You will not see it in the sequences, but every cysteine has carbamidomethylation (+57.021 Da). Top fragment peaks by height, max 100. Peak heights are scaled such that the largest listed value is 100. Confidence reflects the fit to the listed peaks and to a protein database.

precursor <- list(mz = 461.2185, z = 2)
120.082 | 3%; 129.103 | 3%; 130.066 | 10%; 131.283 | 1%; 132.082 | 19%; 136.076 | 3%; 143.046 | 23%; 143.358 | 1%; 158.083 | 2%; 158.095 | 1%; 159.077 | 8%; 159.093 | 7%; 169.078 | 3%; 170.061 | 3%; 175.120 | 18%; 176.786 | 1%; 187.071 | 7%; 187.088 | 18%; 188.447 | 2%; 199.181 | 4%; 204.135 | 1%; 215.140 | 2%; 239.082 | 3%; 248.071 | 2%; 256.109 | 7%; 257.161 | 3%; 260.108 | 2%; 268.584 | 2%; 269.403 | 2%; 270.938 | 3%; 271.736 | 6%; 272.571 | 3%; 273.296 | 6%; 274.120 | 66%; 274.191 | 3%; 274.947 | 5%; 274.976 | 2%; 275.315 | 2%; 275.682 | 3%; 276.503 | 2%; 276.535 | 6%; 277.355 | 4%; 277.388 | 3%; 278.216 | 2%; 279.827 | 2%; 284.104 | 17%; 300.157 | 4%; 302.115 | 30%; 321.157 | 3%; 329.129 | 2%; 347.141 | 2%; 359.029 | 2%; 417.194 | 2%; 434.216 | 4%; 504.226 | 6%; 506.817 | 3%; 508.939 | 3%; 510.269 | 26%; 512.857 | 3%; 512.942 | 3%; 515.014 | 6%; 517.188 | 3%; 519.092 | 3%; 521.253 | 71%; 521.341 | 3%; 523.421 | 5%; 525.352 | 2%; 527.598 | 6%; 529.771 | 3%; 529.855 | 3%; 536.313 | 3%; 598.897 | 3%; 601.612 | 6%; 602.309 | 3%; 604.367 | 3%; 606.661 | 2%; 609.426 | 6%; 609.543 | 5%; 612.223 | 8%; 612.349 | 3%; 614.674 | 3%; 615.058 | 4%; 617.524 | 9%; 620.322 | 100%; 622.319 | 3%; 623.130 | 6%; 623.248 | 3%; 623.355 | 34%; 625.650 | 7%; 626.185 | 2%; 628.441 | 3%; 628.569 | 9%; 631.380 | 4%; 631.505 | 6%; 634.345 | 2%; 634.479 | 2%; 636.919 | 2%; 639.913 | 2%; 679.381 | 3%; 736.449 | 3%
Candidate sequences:
1) DWVSCVR (confidence 0.99)
Modifications: only the fixed ones | Calculated mass: 920.4174 Da | Matched intensity: 46% | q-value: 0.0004 | Protein match: Small ribosomal subunit protein RACK1z (RACK1A, O24456) | Observed mass: 920.422 Da | Order not shown by the fragments: D1-W2
Peak annotations: 158.095: y1-NH3 | 159.093: imm W | 175.120: y1 | 248.071: int. SC | 257.161: y2-NH3 | 260.108: int. CV | 274.120: a2 | 274.191: y2 | 284.104: b2-H2O | 302.115: b2 | 329.129: int. VSC-H2O | 347.141: int. VSC | 417.194: y3-NH3 | 434.216: y3 | 504.226: y4-NH3 | 521.253: y4 | 602.309: y5-H2O | 620.322: y5

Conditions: The biological source of the sample is Arabidopsis thaliana. Sample details: strain: Col-0; genotype: wild type; material: seedlings (cotyledons); treatment: lincomycin; time: 6 days after sowing; extract: soluble protein fraction. Proteins were proteolysed with trypsin. Acquired on Q Exactive.